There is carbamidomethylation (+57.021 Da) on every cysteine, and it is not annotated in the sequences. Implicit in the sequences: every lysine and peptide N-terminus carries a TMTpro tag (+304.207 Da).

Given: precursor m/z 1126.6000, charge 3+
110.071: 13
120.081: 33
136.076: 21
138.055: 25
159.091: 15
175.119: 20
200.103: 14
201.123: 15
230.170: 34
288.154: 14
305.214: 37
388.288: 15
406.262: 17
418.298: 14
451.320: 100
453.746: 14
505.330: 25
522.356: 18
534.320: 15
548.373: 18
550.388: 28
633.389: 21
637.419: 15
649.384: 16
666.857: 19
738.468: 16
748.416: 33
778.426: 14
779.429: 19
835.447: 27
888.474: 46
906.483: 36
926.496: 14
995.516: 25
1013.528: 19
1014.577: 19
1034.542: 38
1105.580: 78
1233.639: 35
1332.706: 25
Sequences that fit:
#1 QTVDSAQAQVWALSQGLEFFETSVK - near certain
Modified residues: only the fixed ones; Molecular formula: C140[13C]14H239N33[15N]4O47; Precursor error: -0.5 ppm; Explained intensity: 65%; Bond coverage: 14 of 24; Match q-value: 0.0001; Source protein: Intraflagellar transport protein 27 homolog (Ift27, Q9D0P8); Taxon: Mus musculus; Neutral mass: 3376.778 Da
Marked peaks:
m/z 451.32: y1
m/z 550.39: y2
m/z 637.42: y3
m/z 738.47: y4
m/z 1014.58: y6
m/z 534.32: b2
m/z 633.39: b3
m/z 748.42: b4
m/z 835.45: b5
m/z 906.48: b6
m/z 1034.54: b7
m/z 1105.58: b8
m/z 1233.64: b9
m/z 1332.71: b10
m/z 888.47: b6-H2O
m/z 200.10: internal AQ
m/z 201.12: internal TV
m/z 288.15: internal TSV
m/z 120.08: imm. F
m/z 159.09: imm. W
m/z 305.21: intact tag

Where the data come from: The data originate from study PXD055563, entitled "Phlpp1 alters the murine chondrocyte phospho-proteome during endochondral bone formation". This one is from Mus musculus. Experimental condition: material: chondrocytes; extract: total protein (unenriched); fraction: 08. The digesting enzyme was trypsin. Run on Orbitrap Fusion Lumos.